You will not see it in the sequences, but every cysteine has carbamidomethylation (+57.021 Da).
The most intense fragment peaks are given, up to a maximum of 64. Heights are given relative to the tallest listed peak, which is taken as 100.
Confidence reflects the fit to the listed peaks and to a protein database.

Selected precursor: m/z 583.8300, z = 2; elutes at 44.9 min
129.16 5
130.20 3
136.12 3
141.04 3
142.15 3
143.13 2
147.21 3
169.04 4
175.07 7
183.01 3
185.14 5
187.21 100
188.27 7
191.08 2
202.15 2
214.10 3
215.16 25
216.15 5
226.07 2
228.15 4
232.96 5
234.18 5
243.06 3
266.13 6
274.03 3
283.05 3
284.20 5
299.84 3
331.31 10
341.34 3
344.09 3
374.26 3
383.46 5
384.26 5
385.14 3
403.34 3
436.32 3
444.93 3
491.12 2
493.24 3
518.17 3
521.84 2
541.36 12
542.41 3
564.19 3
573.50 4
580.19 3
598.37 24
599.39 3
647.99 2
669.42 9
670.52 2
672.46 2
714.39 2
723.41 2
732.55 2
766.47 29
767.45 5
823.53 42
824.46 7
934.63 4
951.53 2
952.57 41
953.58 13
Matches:
1) TIEGPAGPIGVR, 99%
Modifications: none
Molecular formula: C51H87N15O16
Calculated monoisotopic mass: 1165.6455 Da
Error: -0.1 ppm
Share of listed intensity explained: 68%
Observed mass: 1165.645 Da
Stretches of unproven order: T1-I2, G10-V11
Assignments:
175.07  y1
187.21  a2
215.16  b2
331.31  y3
541.36  y5
542.41  y5 iso1
598.37  y6
599.39  y6 iso1
669.42  y7
670.52  y7 iso1
723.41  b8
766.47  y8
767.45  y8 iso1
823.53  y9
824.46  y9 iso1
952.57  y10
953.58  y10 iso1

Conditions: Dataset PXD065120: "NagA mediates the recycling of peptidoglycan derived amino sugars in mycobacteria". The sample comes from Mycolicibacterium smegmatis. Sample conditions: material: whole cells; medium: Middlebrook 7H9; time: mid-exponential phase (OD600 0.8); genotype: nagA deletion mutant. The peptides result from digestion with trypsin. What were the spectra measured on? Orbitrap Fusion. Low-resolution MS/MS; allow 0.5 m/z on fragment masses.